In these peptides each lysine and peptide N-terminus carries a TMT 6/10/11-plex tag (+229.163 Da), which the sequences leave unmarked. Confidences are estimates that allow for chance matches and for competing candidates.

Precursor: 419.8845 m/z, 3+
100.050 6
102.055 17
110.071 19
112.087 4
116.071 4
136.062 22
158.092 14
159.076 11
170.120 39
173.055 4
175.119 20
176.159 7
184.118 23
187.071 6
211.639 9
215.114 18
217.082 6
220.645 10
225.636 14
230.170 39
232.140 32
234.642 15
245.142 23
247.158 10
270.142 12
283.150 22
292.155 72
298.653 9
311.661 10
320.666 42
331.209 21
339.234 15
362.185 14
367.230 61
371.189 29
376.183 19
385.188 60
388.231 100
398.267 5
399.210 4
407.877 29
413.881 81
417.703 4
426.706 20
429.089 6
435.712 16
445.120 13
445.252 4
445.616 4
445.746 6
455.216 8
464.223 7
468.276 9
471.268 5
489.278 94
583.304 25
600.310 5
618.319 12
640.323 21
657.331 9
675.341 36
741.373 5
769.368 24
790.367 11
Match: HTDGETGVGR
Reliability: 0.90
PTMs: only the fixed ones | Calculated mass: 1256.6312 Da | Bonds covered: 9 of 9 | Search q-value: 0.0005 | Residues whose order the peaks leave open: none
Fragment annotation:
100.050 6 unassigned
102.055 17 imm. E
110.071 19 imm. H
112.087 4 imm. R-NH3
116.071 4 unassigned
136.062 22 unassigned
158.092 14 y1-NH3
159.076 11 int. TG
170.120 39 unassigned
173.055 4 int. DG
175.119 20 y1
176.159 7 unassigned
184.118 23 b1++
187.071 6 int. GE
211.639 9 unassigned
215.114 18 y2-NH3
217.082 6 int. TD
220.645 10 unassigned
225.636 14 b2-H2O++
230.170 39 tag ion
232.140 32 y2
234.642 15 b2++
245.142 23 y5++
247.158 10 unassigned
270.142 12 unassigned
283.150 22 b3-H2O++
292.155 72 b3++
298.653 9 unassigned
311.661 10 b4-H2O++
320.666 42 b4++
331.209 21 y3
339.234 15 a1
362.185 14 unassigned
367.230 61 b1
371.189 29 unassigned
376.183 19 b5-H2O++
385.188 60 b5++
388.231 100 y4
398.267 5 unassigned
399.210 4 unassigned
407.877 29 unassigned
413.881 81 prec-H2O+++
417.703 4 unassigned
426.706 20 b6-H2O++
429.089 6 unassigned
435.712 16 b6++
445.120 13 unassigned
445.252 4 unassigned
445.616 4 unassigned
445.746 6 unassigned
455.216 8 b7-H2O++
464.223 7 b7++
468.276 9 b2
471.268 5 y5-H2O
489.278 94 y5
583.304 25 b3
600.310 5 y6-H2O
618.319 12 y6
640.323 21 b4
657.331 9 y7-H2O
675.341 36 y7
741.373 5 a5
769.368 24 b5
790.367 11 y8

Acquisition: A single TMT-labelled proteomics run of an Erwinia sample, apparently testing acquisition settings (Top10 HCD, isolation width 2, stepped collision energy 45, 60 min gradient). Digestion protease: trypsin. For these spectra the fragmentation method was HCD.